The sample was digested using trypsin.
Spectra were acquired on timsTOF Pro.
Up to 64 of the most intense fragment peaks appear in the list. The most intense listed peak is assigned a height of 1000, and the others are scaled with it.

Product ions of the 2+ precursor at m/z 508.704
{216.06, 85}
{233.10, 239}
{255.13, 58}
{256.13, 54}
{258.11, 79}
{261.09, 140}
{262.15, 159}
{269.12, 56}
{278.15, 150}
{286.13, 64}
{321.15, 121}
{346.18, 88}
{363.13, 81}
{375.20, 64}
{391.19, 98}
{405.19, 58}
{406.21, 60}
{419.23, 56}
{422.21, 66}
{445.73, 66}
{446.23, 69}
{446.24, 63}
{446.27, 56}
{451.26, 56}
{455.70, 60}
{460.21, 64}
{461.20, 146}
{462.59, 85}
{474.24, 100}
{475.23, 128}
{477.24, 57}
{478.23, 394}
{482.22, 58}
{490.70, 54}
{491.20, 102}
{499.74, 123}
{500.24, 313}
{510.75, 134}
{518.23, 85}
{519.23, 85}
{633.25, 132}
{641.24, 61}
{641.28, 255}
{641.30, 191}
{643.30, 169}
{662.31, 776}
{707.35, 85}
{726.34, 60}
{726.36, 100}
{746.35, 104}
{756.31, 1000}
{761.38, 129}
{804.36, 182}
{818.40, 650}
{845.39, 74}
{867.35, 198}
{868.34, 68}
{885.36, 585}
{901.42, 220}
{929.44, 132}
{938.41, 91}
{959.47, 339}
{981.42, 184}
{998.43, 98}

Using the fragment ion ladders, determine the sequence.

The uncharged mass of the precursor at m/z 508.704 (2+) is 1015.393 Da.

y ions read from the C-terminal end; the starting point is water plus a proton (19.018):
y2 262.15: +243.13 = a gap that fits D + K, or R + S (order open)
y3 391.19: +129.04 = E
y4 478.23: +87.04 = S
y5 641.30: +163.07 = Y
y6 756.31: +115.01 = D
y7 885.36: +129.05 = E
Gap between the last y ion and the whole peptide (MH+): 131.04 = M

The steps fix MEDYSE(243.13 Da), where a mass stands for residues that they leave open.

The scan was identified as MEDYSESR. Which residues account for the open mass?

SR accounts for the 243.13 gap (calc. 243.133).
Total: 1015.392 Da calculated, 1015.393 Da from the precursor.

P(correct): 0.99
Fragment annotation: y2+ = 262.15 | y3+ = 391.19 | y4+ = 478.23 | y5+ = 641.30 | y5++ = 321.15 | y6+ = 756.31 | y7+ = 885.36 | b2+ = 261.09 | y4-H2O+ = 460.21 | y4-NH3+ = 461.20 | y7-H2O+ = 867.35 | y7-NH3+ = 868.34 | a2+ = 233.10